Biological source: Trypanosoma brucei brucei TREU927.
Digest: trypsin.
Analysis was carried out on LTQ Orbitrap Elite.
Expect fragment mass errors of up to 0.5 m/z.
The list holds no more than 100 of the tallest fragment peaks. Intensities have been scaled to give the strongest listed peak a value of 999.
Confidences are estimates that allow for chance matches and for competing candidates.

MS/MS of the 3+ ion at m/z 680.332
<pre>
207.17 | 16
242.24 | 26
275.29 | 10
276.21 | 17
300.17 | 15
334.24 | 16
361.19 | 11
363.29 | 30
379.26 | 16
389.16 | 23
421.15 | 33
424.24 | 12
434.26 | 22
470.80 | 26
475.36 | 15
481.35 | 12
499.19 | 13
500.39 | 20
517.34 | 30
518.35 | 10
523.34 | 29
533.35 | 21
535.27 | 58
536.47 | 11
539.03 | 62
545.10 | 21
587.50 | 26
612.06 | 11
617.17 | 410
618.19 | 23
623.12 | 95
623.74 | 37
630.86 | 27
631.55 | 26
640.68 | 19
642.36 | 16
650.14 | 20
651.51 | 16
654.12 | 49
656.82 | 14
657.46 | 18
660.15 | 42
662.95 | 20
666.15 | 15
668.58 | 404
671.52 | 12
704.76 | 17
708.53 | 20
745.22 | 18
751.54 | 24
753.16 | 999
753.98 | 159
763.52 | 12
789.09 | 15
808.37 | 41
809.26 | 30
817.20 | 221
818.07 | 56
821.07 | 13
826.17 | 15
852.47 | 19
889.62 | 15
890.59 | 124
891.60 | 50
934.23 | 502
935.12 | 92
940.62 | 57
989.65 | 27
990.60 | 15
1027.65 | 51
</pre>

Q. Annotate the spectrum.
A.
y_8 2+	523.34
y_9 2+ +Q	587.50
y_10 2+ +S	630.86
y_12 2+ +PF	753.16
y_13 2+ +Q	817.20
y_14 2+ +F	890.59
y_15 2+ +S	934.23
y_15 3+	623.12
b_5	535.27
y_15-H2O 3+	617.17
b_4-H2O	389.16

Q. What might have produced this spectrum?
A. ATSFQPFSQRDEEDLIR
Match probability: 99%

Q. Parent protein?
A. Kinetoplast polyadenylation/uridylation factor 1 (10C8.390, Q587F7), residues 24 to 40.

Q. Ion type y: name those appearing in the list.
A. y8, y9, y10, y12, y13, y14 and y15.

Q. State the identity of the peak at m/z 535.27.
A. The ion at m/z 535.27 is b_5, corresponding to the first 5 residues (ATSFQ), charge 1+.

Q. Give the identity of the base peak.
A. m/z 753.16 represents y_12 2+, namely the last 12 residues (PFSQRDEEDLIR), charge 2+.